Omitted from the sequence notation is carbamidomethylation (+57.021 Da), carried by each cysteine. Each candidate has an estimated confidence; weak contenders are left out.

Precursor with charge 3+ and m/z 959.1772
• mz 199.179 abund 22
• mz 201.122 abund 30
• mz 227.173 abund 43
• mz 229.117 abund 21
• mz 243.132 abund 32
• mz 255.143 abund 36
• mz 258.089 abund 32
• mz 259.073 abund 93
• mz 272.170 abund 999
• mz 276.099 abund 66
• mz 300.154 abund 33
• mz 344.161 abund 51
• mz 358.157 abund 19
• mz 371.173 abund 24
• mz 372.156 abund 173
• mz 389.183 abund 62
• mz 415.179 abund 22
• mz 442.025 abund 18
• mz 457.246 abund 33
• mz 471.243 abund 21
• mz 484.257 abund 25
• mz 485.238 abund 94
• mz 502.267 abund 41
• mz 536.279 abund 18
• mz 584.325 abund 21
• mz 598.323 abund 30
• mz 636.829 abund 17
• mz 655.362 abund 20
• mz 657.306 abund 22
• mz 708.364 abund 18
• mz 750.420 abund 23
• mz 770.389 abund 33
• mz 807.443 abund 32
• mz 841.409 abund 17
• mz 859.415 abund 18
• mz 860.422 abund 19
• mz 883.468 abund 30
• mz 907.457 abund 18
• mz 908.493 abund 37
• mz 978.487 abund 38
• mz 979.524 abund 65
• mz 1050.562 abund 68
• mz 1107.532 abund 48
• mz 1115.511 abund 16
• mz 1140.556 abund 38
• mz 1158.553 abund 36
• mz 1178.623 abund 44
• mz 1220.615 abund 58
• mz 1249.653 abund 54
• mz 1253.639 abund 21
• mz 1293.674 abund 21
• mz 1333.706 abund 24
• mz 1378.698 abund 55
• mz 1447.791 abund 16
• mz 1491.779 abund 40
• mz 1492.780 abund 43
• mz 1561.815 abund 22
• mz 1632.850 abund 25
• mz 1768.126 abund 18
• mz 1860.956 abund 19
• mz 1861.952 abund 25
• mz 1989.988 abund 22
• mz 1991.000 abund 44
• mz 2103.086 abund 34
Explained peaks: 272.170 y2 +PR | 750.420 y6 | 807.443 y7 +G | 908.493 y8 +T | 979.524 y9 +A | 1050.562 y10 +A | 1178.623 y11 +Q | 1249.653 y12 +A | 1378.698 y13 +E | 1491.779 y14 +L | 276.099 b2 +QM(ox) | 389.183 b3 +L | 502.267 b4 +L | 859.415 b7 +LED | 1158.553 b10 +IAD | 255.143 y2-NH3 | 258.089 b2-H2O | 259.073 b2-NH3 | 371.173 b3-H2O | 372.156 b3-NH3 | 484.257 b4-H2O | 485.238 b4-NH3 | 598.323 b5-NH3 | 841.409 b7-H2O | 1140.556 b10-H2O | 1253.639 b11-H2O | 1293.674 b24-H2O++ | 199.179 internal-LL-CO | 201.122 internal-DI-CO | 227.173 internal-LL | 229.117 internal-DI | 243.132 internal-LE | 300.154 internal-DIA | 358.157 internal-LED | 415.179 internal-DIAD | 471.243 internal-LLED | 860.422 b7 isotope | 1492.780 y14 isotope
Proposed peptide: QM(ox)LLLEDIADLLLEAQAATGHIIDPR
Reliability: 0.99
Other candidates: none
Bonds covered: 15 of 25; Protein match: Desmoplakin b (LOC115591463, A0A671W225); Species: Sparus aurata

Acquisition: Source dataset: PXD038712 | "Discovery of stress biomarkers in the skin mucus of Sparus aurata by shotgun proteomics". The sample was prepared from Sparus aurata. Conditions of this sample: material: skin mucus; treatment: hypoxia. The proteins had been digested by trypsin. Instrument for these spectra: Q Exactive.